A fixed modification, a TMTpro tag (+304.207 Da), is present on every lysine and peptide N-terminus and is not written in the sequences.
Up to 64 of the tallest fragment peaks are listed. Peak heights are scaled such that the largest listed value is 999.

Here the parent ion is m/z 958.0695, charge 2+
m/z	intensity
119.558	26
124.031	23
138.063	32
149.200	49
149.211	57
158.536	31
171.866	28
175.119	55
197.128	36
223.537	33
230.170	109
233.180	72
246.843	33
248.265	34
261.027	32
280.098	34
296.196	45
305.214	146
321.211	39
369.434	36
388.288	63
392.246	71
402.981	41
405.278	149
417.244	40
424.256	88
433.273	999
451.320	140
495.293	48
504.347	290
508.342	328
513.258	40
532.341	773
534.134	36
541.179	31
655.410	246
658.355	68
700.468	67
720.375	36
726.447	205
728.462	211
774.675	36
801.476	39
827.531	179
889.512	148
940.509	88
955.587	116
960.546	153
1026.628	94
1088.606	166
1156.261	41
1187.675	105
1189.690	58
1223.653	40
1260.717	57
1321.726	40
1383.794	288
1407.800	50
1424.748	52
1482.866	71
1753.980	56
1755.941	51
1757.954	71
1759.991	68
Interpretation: QVPVVQAYAFGK
Confidence: almost certain
Elemental formula: C78[13C]14H145N17[15N]4O22 | Theoretical neutral mass: 1914.1224 Da | Mass error: +1.1 ppm | Share of listed intensity explained: 76% | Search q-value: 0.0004 | Neutral mass: 1914.124 Da | Order not shown by the fragments: P3-V4
Matched peaks: internal-VP at 197.128, internal-VPV at 296.196, whole tag at 305.214, a1 at 405.278, internal-PVVQ at 424.256, b1 at 433.273, y1 at 451.320, internal-PVVQA at 495.293, a2 at 504.347, y2 at 508.342, b2 at 532.341, y3 at 655.410, internal-PVVQAY at 658.355, a4 at 700.468, y4 at 726.447, b4 at 728.462, b5 at 827.531, y5 at 889.512, b6 at 955.587, y6 at 960.546, b7 at 1026.628, y7 at 1088.606, y8 at 1187.675, b8 at 1189.690, b9 at 1260.717, y10 at 1383.794, b10 at 1407.800, y11 at 1482.866

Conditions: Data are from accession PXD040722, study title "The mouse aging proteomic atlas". The sample under study is from Mus musculus. The sample: strain: C57BL/6J; genotype: wild type; mixed in run: ages 6, 15, 24 and 30 months. Enzyme: trypsin. Which instrument? Orbitrap Fusion Lumos.